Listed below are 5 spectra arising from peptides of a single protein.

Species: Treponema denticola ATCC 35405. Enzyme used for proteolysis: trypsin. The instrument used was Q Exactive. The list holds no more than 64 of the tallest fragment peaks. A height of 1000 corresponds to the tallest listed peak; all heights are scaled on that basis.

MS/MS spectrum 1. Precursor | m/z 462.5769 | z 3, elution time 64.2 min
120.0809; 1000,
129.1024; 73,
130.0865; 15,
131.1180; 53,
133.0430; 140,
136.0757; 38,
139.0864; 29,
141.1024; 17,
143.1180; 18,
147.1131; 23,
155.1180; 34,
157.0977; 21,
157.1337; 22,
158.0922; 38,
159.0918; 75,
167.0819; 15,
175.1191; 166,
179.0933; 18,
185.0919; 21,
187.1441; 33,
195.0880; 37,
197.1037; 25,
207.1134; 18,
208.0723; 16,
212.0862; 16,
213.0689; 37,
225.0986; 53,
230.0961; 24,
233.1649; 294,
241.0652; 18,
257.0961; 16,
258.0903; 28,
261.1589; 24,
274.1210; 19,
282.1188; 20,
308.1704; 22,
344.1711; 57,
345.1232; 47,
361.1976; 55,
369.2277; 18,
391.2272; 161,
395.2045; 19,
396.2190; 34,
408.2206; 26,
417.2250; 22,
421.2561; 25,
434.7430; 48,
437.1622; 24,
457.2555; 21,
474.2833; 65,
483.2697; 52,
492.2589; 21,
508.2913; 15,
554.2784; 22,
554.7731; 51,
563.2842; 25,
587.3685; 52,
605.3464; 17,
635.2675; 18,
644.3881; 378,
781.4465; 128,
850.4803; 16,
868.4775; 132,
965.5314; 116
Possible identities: {"FIC[+57.0215]PSHGLLWR": "confident"}
Assignments:
- imm(F), 120.0809
- imm(C(cam)), 133.0430
- int. PS-CO, 157.0977
- y1-NH3, 158.0922
- imm(W), 159.0918
- int. PS-H2O, 167.0819
- y1, 175.1191
- int. PS, 185.0919
- int. HG, 195.0880
- int. SH-CO, 197.1037
- int. SH, 225.0986
- int. C[+57.0215]P-CO, 230.0961
- a2, 233.1649
- int. C[+57.0215]P, 258.0903
- b2, 261.1589
- int. IC[+57.0215], 274.1210
- int. SHG, 282.1188
- int. HGL, 308.1704
- y2-NH3, 344.1711
- int. C[+57.0215]PS, 345.1232
- y2, 361.1976
- y6 2+, 391.2272
- int. SHGL, 395.2045
- int. HGLL, 421.2561
- y7 2+, 434.7430
- y3-NH3, 457.2555
- y3, 474.2833
- y8 2+, 483.2697
- int. PSHGL, 492.2589
- y9-H2O 2+, 554.2784
- y9-NH3 2+, 554.7731
- y9 2+, 563.2842
- y4, 587.3685
- y5, 644.3881
- y6, 781.4465
- y7, 868.4775
- y8, 965.5314

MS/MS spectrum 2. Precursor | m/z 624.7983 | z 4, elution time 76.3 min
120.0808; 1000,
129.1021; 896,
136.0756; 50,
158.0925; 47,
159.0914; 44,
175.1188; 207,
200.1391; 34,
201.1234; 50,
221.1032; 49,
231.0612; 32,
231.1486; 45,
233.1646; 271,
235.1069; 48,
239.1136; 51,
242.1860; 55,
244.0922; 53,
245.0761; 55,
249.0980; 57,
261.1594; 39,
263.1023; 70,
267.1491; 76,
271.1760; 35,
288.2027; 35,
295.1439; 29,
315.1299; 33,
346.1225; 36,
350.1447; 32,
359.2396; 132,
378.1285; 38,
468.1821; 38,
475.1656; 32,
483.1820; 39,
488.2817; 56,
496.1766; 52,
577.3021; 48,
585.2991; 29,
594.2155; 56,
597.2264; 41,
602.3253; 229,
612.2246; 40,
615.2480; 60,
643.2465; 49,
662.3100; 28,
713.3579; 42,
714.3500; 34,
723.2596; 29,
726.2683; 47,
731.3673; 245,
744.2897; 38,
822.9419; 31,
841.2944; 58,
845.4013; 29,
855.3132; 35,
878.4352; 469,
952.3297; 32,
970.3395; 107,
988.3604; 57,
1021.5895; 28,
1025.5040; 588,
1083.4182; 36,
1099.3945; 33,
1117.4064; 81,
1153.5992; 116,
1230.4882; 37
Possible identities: {"IFDDQHTEDELKFFENEALR": "confident"}
Assignments:
- imm(F), 120.0808
- y1-NH3, 158.0925
- y1, 175.1188
- int. HT-H2O, 221.1032
- int. DD, 231.0612
- a2, 233.1646
- int. FD-CO, 235.1069
- int. HT, 239.1136
- int. LK, 242.1860
- int. DQ, 244.0922
- int. ED, 245.0761
- b2, 261.1594
- int. FD, 263.1023
- int. FF-CO, 267.1491
- y2-NH3, 271.1760
- y2, 288.2027
- int. FF, 295.1439
- int. NEA, 315.1299
- int. TED, 346.1225
- y3, 359.2396
- int. FDD, 378.1285
- int. TEDE, 475.1656
- int. HTED, 483.1820
- y4, 488.2817
- int. DDQH, 496.1766
- y9 2+, 577.3021
- y5-NH3, 585.2991
- y5, 602.3253
- y6-H2O, 713.3579
- y6, 731.3673
- y7, 878.4352
- y8, 1025.5040
- y9, 1153.5992
- b10, 1230.4882

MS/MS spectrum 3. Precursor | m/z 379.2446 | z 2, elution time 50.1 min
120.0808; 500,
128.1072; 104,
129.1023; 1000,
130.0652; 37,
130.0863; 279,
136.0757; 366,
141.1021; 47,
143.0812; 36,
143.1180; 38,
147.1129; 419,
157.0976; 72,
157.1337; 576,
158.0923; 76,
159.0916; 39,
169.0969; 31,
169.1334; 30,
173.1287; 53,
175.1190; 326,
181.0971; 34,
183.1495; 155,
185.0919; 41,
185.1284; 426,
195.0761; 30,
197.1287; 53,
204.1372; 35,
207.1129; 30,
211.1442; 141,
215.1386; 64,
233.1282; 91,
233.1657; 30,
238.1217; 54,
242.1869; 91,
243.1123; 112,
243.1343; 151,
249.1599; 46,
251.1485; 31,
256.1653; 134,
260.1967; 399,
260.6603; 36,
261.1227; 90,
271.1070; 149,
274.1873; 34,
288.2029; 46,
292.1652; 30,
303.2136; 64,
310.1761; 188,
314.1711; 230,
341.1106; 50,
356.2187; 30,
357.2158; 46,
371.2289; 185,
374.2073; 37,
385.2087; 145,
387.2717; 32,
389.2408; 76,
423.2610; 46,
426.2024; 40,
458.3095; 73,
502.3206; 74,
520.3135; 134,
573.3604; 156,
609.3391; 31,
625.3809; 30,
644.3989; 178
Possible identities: {"LAALELK": "confident"}
Assignments:
- y1-H2O, 129.1023
- y1-NH3, 130.0863
- y1, 147.1129
- a2, 157.1337
- b2, 185.1284
- y2-H2O, 242.1869
- b3, 256.1653
- y2, 260.1967
- int. ALE, 314.1711
- int. LEL, 356.2187
- y3-H2O, 371.2289
- int. AALE, 385.2087
- y3, 389.2408
- y4, 502.3206
- y5, 573.3604
- y6, 644.3989

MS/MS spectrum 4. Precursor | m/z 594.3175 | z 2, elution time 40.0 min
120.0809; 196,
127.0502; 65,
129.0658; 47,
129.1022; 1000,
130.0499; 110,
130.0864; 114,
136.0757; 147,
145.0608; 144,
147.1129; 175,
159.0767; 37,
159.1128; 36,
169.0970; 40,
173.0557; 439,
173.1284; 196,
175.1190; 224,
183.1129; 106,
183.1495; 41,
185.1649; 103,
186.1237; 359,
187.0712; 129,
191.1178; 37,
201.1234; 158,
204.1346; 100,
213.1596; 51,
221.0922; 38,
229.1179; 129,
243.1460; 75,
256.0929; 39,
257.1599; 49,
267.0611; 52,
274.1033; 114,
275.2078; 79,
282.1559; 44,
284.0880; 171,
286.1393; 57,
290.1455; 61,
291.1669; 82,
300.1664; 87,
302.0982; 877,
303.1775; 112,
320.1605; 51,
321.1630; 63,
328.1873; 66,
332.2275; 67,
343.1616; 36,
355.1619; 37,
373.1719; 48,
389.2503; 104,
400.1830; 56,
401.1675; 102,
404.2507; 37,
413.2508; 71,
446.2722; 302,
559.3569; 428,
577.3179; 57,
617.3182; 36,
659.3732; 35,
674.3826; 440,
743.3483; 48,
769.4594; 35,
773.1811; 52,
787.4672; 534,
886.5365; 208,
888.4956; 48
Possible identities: {"DGEVLDLGGGKK": "confident"}
Assignments:
- y1-H2O, 129.1022
- y1-NH3, 130.0864
- a2, 145.0608
- y1, 147.1129
- int. GE-CO, 159.0767
- b2, 173.0557
- int. VL-CO, 185.1649
- int. GK, 186.1237
- int. GE, 187.0712
- int. EV-CO, 201.1234
- int. VL, 213.1596
- int. EV, 229.1179
- int. GGK, 243.1460
- a3, 274.1033
- y2, 275.2078
- b3-H2O, 284.0880
- int. GEV, 286.1393
- int. GGGK, 300.1664
- b3, 302.0982
- int. VLD, 328.1873
- y3, 332.2275
- int. DLGG, 343.1616
- a4, 373.1719
- y4, 389.2503
- b4, 401.1675
- y5, 446.2722
- y6, 559.3569
- y7, 674.3826
- y8-H2O, 769.4594
- y8, 787.4672
- y9, 886.5365

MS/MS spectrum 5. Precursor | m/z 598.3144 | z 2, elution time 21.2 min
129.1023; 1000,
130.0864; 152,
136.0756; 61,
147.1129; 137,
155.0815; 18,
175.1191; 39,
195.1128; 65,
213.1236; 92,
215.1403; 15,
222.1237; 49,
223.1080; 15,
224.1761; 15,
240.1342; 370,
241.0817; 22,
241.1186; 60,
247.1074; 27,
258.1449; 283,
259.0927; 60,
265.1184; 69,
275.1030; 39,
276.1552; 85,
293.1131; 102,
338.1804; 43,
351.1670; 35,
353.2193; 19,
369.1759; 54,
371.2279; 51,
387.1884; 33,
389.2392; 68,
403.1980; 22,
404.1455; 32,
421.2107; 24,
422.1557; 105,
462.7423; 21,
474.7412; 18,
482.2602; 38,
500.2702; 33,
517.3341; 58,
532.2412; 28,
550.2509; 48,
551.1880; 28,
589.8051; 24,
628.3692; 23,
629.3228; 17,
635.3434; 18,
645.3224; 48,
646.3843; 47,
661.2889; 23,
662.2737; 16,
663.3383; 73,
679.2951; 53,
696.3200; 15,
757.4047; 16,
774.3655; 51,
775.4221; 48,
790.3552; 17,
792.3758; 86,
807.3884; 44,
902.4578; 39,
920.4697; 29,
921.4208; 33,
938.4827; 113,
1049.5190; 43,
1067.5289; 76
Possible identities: {"KEYEEKIEK": "confident"}
Assignments:
- y1-H2O, 129.1023
- y1-NH3, 130.0864
- imm(Y), 136.0756
- y1, 147.1129
- b2-H2O, 240.1342
- int. EE-H2O, 241.0817
- b2-NH3, 241.1186
- b2, 258.1449
- int. EE, 259.0927
- int. EY-CO, 265.1184
- int. EY-H2O, 275.1030
- y2, 276.1552
- int. EY, 293.1131
- int. EEK-H2O, 369.1759
- y3-H2O, 371.2279
- int. EEK, 387.1884
- y3, 389.2392
- b3-H2O, 403.1980
- int. EYE-H2O, 404.1455
- b3, 421.2107
- int. EYE, 422.1557
- int. EEKI, 500.2702
- y4, 517.3341
- b4-H2O, 532.2412
- b4, 550.2509
- precursor-NH3 2+, 589.8051
- y5-H2O, 628.3692
- b5-H2O, 661.2889
- b5-NH3, 662.2737
- b5, 679.2951
- y6-H2O, 757.4047
- y6, 775.4221
- b6-NH3, 790.3552
- b6, 807.3884
- b7-H2O, 902.4578
- b7, 920.4697
- y7, 938.4827
- b8, 1049.5190
- y8, 1067.5289

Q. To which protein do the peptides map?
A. Metallo-beta-lactamase family protein (TDE_1078, Q73NS4).

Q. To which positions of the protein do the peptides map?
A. DGEVLDLGGGKK (129-140), IFDDQHTEDELKFFENEALR (181-200), LAALELK (220-226), FICPSHGLLWR (227-237), KEYEEKIEK (363-371).

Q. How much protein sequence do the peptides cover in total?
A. Of 408 residues, they cover 59 (14%).